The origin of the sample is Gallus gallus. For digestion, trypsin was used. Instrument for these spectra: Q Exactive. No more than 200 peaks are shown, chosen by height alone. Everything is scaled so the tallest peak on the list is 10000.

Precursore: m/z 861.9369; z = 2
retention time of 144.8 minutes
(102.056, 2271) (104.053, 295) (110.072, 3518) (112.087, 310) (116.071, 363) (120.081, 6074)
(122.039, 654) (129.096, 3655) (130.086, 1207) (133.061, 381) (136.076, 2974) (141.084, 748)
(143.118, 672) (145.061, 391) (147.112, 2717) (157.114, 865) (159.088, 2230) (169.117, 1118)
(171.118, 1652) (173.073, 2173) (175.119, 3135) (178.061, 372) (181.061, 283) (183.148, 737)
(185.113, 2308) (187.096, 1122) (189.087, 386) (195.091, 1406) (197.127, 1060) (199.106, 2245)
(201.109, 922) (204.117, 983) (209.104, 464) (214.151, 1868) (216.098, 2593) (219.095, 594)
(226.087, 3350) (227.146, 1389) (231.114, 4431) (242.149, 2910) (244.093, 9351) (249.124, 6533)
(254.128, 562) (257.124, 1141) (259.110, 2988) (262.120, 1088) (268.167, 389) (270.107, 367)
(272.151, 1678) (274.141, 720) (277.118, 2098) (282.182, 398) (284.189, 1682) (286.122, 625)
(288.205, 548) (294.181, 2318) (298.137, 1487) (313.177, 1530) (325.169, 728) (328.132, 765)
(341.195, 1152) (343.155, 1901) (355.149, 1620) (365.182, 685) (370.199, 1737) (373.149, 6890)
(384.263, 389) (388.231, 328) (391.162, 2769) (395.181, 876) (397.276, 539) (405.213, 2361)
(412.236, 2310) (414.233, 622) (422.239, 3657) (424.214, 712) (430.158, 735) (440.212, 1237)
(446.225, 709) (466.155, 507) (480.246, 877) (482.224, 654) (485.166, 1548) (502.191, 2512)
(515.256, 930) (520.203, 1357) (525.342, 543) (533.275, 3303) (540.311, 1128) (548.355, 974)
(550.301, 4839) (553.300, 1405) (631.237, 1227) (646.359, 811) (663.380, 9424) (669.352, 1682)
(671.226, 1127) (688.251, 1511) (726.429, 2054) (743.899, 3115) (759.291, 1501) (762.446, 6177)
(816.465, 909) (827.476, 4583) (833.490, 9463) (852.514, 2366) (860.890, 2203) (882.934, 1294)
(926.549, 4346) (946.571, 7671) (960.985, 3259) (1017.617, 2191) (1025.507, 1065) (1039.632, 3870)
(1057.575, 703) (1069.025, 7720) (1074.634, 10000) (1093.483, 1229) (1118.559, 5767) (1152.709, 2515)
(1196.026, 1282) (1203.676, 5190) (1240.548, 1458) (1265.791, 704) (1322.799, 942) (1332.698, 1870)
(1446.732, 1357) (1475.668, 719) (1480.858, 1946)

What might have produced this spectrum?
  EFNEEGALAVLQQFK [99%]

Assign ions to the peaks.
102.056,a1
120.081,F immonium
130.086,y1-NH3
147.112,y1
216.098,internal-NE-CO
242.149,internal-LQ
244.093,internal-NE
249.124,a2
257.124,internal-QQ
259.110,b2-H2O
262.120,internal-FN
277.118,b2
294.181,y2
373.149,b3-H2O
391.162,b3
405.213,y3-NH3
422.239,y3
430.158,internal-NEEG
502.191,b4-H2O
520.203,b4
533.275,y4-NH3
550.301,y4
631.237,b5-H2O
646.359,y5-NH3
663.380,y5
688.251,b6-H2O
759.291,b7-H2O
762.446,y6
816.465,y7-NH3
833.490,y7
946.571,y8
1017.617,y9
1074.634,y10
1203.676,y11
1332.698,y12
1446.732,y13

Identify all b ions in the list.
b2, b3 and b4.

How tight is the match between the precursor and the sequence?
By calculation the m/z is 861.9385, which means an error of -1.9 ppm.

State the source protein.
Synaptotagmin binding cytoplasmic RNA interacting protein (SYNCRIP, A0A3Q2UAF8), residues 67 to 81; number of other genes with the same peptide: 1.

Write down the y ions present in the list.
y1, y2, y3, y4, y5, y6, y7, y8, y9, y10, y11, y12 and y13.